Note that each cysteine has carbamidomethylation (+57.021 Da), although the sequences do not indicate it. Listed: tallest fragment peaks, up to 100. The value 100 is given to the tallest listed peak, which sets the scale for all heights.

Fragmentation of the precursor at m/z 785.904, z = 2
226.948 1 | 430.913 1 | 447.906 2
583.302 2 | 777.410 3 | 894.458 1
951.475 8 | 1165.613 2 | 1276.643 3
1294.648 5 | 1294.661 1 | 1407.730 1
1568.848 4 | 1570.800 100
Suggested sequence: YLEK[+86.0368]GFEDEVKK
Confidence in the match: 0.40
Also possible: -
Precursor neutral mass: 1569.793 Da
Identified fragments:
- y7, 894.458
- y8 +G, 951.475
- y9 +K[+86.0368], 1165.613
- y9++, 583.302
- y10 +E, 1294.648
- y11 +L, 1407.730
- y10-H2O, 1276.643
- prec, 1570.800

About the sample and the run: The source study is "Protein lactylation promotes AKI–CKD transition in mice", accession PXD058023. Sample from Mus musculus. Conditions of this sample: material: kidney. Protease: trypsin. Instrument | timsTOF Pro. These are deconvoluted peaks, so an ion of higher charge, the precursor included, can appear at its 1+ m/z.